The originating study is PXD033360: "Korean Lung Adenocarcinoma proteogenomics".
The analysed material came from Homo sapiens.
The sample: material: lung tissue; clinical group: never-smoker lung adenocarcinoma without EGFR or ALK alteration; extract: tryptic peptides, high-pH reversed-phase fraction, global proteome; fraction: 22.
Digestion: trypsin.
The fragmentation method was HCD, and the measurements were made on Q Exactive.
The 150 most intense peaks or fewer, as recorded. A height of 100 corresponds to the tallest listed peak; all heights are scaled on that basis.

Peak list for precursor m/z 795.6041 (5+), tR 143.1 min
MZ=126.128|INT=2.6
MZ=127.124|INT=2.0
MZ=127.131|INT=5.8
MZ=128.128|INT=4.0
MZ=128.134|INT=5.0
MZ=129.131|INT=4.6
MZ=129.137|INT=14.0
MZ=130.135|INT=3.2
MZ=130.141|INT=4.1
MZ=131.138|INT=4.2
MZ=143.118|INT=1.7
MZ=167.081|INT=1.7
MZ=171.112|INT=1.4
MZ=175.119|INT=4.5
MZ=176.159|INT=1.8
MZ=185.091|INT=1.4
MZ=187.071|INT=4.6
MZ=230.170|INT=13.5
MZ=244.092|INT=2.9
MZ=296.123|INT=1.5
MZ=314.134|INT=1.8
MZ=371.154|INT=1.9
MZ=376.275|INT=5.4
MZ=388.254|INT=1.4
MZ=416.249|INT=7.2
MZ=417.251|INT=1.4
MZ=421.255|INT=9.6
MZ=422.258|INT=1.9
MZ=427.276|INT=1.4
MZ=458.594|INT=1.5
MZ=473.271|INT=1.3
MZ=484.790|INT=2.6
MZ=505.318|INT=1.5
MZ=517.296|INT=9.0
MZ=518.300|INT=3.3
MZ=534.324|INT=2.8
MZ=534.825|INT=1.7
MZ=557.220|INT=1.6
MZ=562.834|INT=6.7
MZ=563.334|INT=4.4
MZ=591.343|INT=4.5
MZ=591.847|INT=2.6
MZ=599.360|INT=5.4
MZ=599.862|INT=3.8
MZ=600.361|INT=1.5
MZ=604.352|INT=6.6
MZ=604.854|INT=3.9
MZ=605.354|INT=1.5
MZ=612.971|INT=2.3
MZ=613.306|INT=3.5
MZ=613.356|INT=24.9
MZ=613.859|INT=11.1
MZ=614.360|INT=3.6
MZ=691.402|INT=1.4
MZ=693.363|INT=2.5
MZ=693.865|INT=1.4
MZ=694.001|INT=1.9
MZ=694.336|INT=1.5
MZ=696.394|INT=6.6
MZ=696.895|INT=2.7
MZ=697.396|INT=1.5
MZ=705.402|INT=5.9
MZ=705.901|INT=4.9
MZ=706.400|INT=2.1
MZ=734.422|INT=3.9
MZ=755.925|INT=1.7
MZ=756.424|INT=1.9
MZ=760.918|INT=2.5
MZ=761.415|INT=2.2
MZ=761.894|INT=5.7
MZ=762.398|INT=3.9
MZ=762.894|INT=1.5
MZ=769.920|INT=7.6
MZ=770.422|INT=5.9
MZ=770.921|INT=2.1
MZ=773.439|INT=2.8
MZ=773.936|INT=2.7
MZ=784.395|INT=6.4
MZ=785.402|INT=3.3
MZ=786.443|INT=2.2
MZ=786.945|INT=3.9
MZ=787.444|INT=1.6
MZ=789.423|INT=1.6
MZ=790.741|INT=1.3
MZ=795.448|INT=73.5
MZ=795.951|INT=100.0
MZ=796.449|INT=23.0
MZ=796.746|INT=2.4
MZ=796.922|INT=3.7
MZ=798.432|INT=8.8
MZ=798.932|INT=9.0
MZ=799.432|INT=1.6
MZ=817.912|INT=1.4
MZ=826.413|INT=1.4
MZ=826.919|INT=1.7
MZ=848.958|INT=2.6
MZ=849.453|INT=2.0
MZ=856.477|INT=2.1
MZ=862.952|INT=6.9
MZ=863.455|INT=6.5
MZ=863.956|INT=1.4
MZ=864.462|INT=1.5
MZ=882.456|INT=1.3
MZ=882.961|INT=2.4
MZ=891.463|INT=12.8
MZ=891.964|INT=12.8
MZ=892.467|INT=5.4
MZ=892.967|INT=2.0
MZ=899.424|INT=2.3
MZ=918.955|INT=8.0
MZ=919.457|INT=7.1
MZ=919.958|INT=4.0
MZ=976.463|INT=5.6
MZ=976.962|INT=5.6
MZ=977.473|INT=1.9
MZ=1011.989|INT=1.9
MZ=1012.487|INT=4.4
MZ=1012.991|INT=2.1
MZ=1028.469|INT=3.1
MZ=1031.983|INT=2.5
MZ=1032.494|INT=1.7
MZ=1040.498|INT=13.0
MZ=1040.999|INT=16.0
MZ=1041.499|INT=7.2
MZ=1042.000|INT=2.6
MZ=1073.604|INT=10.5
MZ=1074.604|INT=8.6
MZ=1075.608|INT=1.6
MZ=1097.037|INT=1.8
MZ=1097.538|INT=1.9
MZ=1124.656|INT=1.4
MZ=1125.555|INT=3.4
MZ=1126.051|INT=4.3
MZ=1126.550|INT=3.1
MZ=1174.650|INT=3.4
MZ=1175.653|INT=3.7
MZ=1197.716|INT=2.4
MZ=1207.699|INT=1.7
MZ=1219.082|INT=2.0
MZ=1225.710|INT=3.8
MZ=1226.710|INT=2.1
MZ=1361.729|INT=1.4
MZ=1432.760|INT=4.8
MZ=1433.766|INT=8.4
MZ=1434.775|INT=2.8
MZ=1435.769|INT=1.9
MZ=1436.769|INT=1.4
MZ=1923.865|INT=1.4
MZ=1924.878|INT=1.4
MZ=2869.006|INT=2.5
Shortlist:
1. [TMT6plex]-GIREPVSVGTPSEGEGLGADGQEHK[TMT6plex]EDTFDVFR	0.99
Modifications: a TMT 6/10/11-plex tag on the N-terminus and a TMT 6/10/11-plex tag on K25
Formula: C166[13C]8H271N45[15N]2O59
Calculated monoisotopic mass: 3972.9859 Da
Intensity explained: 56%
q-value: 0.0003
Precursor neutral mass: 3972.984 Da
Annotation: [(613.356, "b10^2+"), (1040.999, "y16^2+ iso1"), (129.137, "tag reporter"), (230.170, "cleaved tag"), (1040.498, "y16^2+"), (891.964, "b16^2+ iso1"), (891.463, "b16^2+"), (613.859, "b10^2+ iso1"), (421.255, "y3"), (798.932, "b14^2+ iso1"), (798.432, "b14^2+"), (918.955, "y13^2+"), (769.920, "b13^2+"), (1041.499, "y16^2+ iso2"), (919.457, "y13^2+ iso1"), (862.952, "b15^2+"), (562.834, "b9^2+"), (604.352, "b10-H2O^2+"), (696.394, "b12-H2O^2+"), (863.455, "b15^2+ iso1"), (784.395, "y6"), (705.402, "b12^2+"), (770.422, "b13^2+ iso1"), (127.131, "tag reporter"), (761.894, "y10^2+"), (976.962, "y14^2+ iso1"), (976.463, "y14^2+"), (892.467, "b16^2+ iso2"), (128.134, "tag reporter"), (705.901, "b12^2+ iso1"), (129.131, "tag reporter"), (187.071, "EG internal"), (175.119, "y1"), (563.334, "b9^2+ iso1"), (1012.487, "y15^2+ iso1"), (1126.051, "y18^2+ iso1"), (131.138, "tag reporter"), (130.141, "tag reporter"), (128.128, "tag reporter"), (919.958, "y13^2+ iso2"), (604.854, "b10-H2O^2+ iso1"), (762.398, "y10^2+ iso1"), (1225.710, "b10"), (614.360, "b10^2+ iso2"), (613.306, "y13^3+ iso1"), (1125.555, "y18^2+"), (785.402, "y6 iso1"), (130.135, "tag reporter"), (1126.550, "y18^2+ iso2"), (1028.469, "y8"), (244.092, "GEG internal"), (534.324, "b8^2+"), (696.895, "b12-H2O^2+ iso1"), (484.790, "b7^2+"), (126.128, "tag reporter"), (1042.000, "y16^2+ iso3"), (693.363, "y9^2+"), (760.918, "b13-H2O^2+"), (1031.983, "y16-NH3^2+"), (882.961, "b16-H2O^2+ iso1"), (1197.716, "a10"), (612.971, "y13^3+"), (899.424, "y7"), (761.415, "b13-H2O^2+ iso1"), (706.400, "b12^2+ iso2"), (1012.991, "y15^2+ iso2"), (770.921, "b13^2+ iso2"), (1226.710, "b10 iso1"), (892.967, "b16^2+ iso3"), (127.124, "tag reporter"), (694.001, "y16^3+"), (371.154, "PSEG internal"), (1011.989, "y15^2+"), (422.258, "y3 iso1"), (1097.538, "y17^2+ iso1"), (1097.037, "y17^2+"), (314.134, "PSE internal"), (1207.699, "b10-H2O"), (826.919, "y11^2+ iso1"), (143.118, "GL-CO internal"), (534.825, "b8^2+ iso1"), (167.081, "PS-H2O internal"), (557.220, "PSEGEG internal"), (799.432, "b14^2+ iso2"), (789.423, "b14-H2O^2+"), (605.354, "b10-H2O^2+ iso2"), (296.123, "PSE-H2O internal"), (694.336, "y16^3+ iso1"), (762.894, "y10^2+ iso2"), (864.462, "b15^2+ iso3"), (697.396, "b12-H2O^2+ iso2"), (693.865, "y9^2+ iso1"), (863.956, "b15^2+ iso2"), (1124.656, "b9"), (826.413, "y11^2+"), (817.912, "y11-NH3^2+"), (171.112, "GL internal"), (185.091, "PS internal"), (882.456, "b16-H2O^2+")]
Probable co-eluting peptide: [TMT6plex]-WTPLETQEK[TMT6plex] (2+, m/z 795.45): y1 376.275, y2 505.318, b2 517.296, y4 734.422, b5 856.477, y7 1073.604, y8 1174.650